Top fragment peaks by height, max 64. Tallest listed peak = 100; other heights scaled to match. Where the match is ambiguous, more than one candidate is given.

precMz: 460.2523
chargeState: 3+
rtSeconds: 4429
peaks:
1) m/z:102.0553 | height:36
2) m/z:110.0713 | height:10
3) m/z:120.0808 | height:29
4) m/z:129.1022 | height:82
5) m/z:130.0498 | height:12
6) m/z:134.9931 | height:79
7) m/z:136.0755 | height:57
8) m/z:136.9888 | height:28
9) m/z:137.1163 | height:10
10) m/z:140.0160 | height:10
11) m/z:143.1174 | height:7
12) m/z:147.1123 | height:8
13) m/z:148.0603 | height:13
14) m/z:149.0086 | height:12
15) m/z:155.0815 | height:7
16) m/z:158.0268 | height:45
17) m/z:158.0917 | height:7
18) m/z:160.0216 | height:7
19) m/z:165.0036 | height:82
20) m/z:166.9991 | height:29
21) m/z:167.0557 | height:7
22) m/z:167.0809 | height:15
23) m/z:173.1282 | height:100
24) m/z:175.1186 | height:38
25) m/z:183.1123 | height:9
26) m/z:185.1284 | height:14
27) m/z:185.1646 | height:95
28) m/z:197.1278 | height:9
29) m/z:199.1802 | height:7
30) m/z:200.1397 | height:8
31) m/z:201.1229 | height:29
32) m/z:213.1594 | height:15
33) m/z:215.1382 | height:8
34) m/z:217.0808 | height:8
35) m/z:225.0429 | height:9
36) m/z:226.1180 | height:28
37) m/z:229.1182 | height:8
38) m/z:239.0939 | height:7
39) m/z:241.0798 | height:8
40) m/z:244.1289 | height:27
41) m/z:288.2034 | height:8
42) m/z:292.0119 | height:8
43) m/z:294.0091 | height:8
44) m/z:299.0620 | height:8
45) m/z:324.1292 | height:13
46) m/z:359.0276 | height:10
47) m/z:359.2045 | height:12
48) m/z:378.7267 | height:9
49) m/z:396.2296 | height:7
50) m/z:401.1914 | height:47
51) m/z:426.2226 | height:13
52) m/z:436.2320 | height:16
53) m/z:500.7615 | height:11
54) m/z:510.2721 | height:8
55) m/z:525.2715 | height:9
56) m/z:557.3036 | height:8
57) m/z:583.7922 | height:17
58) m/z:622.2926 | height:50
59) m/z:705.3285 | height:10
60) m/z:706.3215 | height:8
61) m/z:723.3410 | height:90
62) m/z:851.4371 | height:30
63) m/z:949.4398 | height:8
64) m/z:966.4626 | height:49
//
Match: VISIDKTGENFR [secure, 99%]
Modifications: none | Chemical formula: C60H99N17O20 | Theoretical neutral mass: 1377.7252 Da | Precursor mass error: +7.1 ppm | Matched intensity: 35% | Order not shown by the fragments: V1-I2, S3-I4, G8-E9, N10-F11
Identified fragments:
175.12	y1
436.23	y3
622.29	y5
723.34	y6
851.44	y7
426.22	y7(2+)
966.46	y8
583.79	y10(2+)
213.16	b2
158.09	y1-NH3
705.33	y6-H2O
706.32	y6-NH3
949.44	y8-NH3
185.16	a2
102.06	immonium E
120.08	immonium F

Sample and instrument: Taxon: Homo sapiens. Sample conditions: material: breast tumour tissue (FFPE) spiked with super-SILAC mix. Method used for fragmentation: HCD.